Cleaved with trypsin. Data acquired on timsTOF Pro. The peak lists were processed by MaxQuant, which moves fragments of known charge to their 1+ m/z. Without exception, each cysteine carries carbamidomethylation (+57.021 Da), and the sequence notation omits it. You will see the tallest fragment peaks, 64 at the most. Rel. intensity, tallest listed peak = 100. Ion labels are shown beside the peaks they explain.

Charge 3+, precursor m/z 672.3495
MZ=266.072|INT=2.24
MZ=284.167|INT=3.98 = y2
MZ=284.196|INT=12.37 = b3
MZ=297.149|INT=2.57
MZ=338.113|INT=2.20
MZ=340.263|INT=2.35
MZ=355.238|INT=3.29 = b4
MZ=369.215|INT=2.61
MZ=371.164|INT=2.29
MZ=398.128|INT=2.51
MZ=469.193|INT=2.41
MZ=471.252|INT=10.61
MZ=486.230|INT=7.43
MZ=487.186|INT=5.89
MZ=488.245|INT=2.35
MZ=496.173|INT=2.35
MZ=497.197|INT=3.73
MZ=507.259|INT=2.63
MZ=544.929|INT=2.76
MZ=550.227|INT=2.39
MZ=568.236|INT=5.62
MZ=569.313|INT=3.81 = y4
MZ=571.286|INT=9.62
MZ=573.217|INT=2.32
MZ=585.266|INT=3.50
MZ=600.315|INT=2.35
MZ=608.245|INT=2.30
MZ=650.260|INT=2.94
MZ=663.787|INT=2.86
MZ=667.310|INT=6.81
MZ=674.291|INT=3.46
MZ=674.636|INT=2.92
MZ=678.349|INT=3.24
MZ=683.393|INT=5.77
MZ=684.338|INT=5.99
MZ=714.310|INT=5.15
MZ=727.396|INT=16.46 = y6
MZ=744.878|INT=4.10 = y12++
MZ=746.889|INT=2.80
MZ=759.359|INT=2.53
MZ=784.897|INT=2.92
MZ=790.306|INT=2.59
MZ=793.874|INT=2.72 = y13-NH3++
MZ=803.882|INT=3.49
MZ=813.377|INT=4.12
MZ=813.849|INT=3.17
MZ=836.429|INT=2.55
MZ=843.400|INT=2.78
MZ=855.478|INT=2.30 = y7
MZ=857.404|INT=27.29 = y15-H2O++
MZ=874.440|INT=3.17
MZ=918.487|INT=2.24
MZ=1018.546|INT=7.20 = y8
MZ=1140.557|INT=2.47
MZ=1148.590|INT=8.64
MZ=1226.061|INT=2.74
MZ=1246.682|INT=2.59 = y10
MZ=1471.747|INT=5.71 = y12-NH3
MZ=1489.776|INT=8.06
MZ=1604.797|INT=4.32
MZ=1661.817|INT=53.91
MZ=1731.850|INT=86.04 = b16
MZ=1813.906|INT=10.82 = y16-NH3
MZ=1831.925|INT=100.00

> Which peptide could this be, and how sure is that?
AIVAGDQNVEYKGTVWHK (firm, 99%)

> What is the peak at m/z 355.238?
The ion at m/z 355.238 is b4, corresponding to the first 4 residues (AIVA), charge 1+.

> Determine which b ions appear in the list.
b3, b4 and b16.

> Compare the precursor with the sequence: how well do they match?
Theory gives m/z 672.3497; the error is then -0.3 ppm.

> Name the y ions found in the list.
y2, y4, y6, y7, y8, y10 and y12.